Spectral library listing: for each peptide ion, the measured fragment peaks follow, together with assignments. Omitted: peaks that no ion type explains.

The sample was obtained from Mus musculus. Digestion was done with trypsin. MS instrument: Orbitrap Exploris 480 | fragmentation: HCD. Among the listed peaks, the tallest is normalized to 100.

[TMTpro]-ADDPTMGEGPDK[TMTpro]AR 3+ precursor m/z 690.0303
1. (606.311,100.0) = b3
2. (732.393,73.2) = y11^2+ iso1
3. (731.892,62.4) = y11^2+
4. (175.120,41.2) = y1
5. (491.283,34.4) = b2
6. (474.287,29.1) = y6^2+
7. (1133.635,29.1) = y8
8. (376.254,22.9) = b1
9. (1462.779,20.1) = y11
10. (804.414,17.6) = b5
11. (678.464,17.6) = y3
12. (305.217,15.4) = cleaved tag
13. (947.571,13.2) = y6
14. (789.405,12.2) = y12^2+
15. (339.736,10.7) = y3^2+
16. (1264.675,10.7) = y9
17. (1116.610,8.8) = y8-NH3
18. (348.259,8.4) = a1
19. (1121.520,8.1) = b8
20. (246.159,7.7) = y2
P(correct): 0.99